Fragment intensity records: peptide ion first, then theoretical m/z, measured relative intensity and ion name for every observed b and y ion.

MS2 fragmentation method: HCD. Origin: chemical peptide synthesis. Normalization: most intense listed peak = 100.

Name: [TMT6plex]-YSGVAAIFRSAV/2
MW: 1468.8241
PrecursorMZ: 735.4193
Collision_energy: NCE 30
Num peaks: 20
118.086 5 y1
393.234 86 b1
432.257 12 y4
480.266 32 b2
537.287 24 b3
579.325 19 y5
597.845 80 b9²⁺
636.355 47 b4
641.361 21 b10²⁺
676.880 54 b11²⁺
692.409 17 y6
707.393 52 b5
763.446 15 y7
778.430 100 b6
834.483 31 y8
891.514 64 b7
933.552 11 y9
990.573 21 y10
1038.582 12 b8
1077.605 64 y11

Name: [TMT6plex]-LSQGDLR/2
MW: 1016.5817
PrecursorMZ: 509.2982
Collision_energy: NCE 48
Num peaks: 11
175.119 87 y1
288.203 100 y2
343.254 28 b1
403.230 2 y3
430.286 20 b2
460.251 3 y4
558.345 8 b3
588.310 2 y5
615.366 8 b4
675.342 7 y6
730.393 26 b5

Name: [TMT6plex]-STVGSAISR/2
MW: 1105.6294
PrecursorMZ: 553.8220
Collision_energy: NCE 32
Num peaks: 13
175.119 55 y1
262.151 6 y2
317.202 14 b1
418.250 14 b2
517.318 16 b3
574.340 10 b4
590.326 22 y6
661.372 28 b5
689.394 17 y7
732.409 100 b6
790.442 36 y8
845.493 50 b7
932.525 41 b8

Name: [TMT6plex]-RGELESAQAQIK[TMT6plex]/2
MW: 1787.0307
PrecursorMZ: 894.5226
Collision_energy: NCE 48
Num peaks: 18
376.276 100 y1
386.271 48 b1
443.293 14 b2
444.279 12 y6²⁺
451.251 17 b6²⁺
486.769 10 b7²⁺
489.360 37 y2
550.799 15 b8²⁺
572.335 41 b3
586.317 4 b9²⁺
617.418 9 y3
685.419 7 b4
688.456 8 y4
814.462 25 b5
901.494 9 b6
972.531 23 b7
1100.590 11 b8
1171.627 9 b9

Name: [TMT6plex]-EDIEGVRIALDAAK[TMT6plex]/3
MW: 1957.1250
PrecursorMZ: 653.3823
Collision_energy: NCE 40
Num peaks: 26
359.213 17 b1
376.276 61 y1
447.313 29 y2
474.240 73 b2
514.782 32 b7²⁺
518.350 100 y3
587.324 25 b3
606.843 9 b9²⁺
621.890 41 y10²⁺
633.377 40 y4
663.385 4 b10²⁺
686.411 5 y11²⁺
716.366 43 b4
720.898 90 b11²⁺
742.954 41 y12²⁺
746.461 30 y5
756.417 9 b12²⁺
773.388 49 b5
791.936 6 b13²⁺
800.467 23 y13²⁺
817.498 37 y6
872.456 20 b6
930.582 16 y7
1086.683 8 y8
1212.679 4 b9
1440.790 3 b11

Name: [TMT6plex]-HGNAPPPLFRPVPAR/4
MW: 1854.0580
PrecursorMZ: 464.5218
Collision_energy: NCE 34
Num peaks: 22
175.119 8 y1
184.118 5 b1²⁺
212.629 3 b2²⁺
246.156 2 y2
269.650 56 b3²⁺
305.169 25 b4²⁺
343.209 1 y3
351.550 2 y9³⁺
353.695 4 b5²⁺
367.229 5 b1
383.901 12 y10³⁺
416.252 11 y11³⁺
421.753 1 y7²⁺
424.251 5 b2
478.295 3 y8²⁺
526.822 50 y9²⁺
538.294 20 b3
539.330 6 y5
575.348 100 y10²⁺
609.331 27 b4
623.875 49 y11²⁺
659.393 5 y12²⁺

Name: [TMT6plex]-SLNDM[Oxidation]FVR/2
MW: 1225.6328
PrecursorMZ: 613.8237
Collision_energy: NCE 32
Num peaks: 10
175.119 45 y1
317.202 10 b1
421.256 7 y3
430.286 7 b2
544.329 7 b3
568.291 31 y4
659.356 100 b4
806.392 14 b5
953.460 14 b6
1052.528 7 b7

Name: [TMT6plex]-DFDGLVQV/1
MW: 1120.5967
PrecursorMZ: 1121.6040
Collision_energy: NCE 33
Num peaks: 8
246.145 3 y2
345.197 45 b1
492.266 16 b2
607.292 100 b3
664.314 53 b4
777.398 82 b5
876.466 36 b6
1004.525 7 b7

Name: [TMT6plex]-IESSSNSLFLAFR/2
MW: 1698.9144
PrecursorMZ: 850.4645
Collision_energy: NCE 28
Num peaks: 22
175.119 53 y1
322.187 12 y2
343.254 100 b1
393.224 17 y3
472.297 87 b2
506.309 10 y4
559.329 28 b3
646.361 16 b4
653.377 10 y5
733.393 9 b5
766.461 6 y6
853.493 7 y7
934.468 16 b7
967.536 8 y8
1047.552 21 b8
1054.568 12 y9
1141.600 15 y10
1194.620 18 b9
1228.632 39 y11
1307.704 14 b10
1357.675 45 y12
1378.742 15 b11

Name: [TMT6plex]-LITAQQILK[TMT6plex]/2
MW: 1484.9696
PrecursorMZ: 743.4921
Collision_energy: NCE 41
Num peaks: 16
343.254 100 b1
376.276 54 y1
456.338 45 b2
489.360 37 y2
557.386 31 b3
602.444 17 y3
628.423 19 b4
730.502 9 y4
756.482 21 b5
858.561 5 y5
884.540 23 b6
929.598 6 y6
997.624 7 b7
1030.646 8 y7
1110.708 3 b8
1143.730 5 y8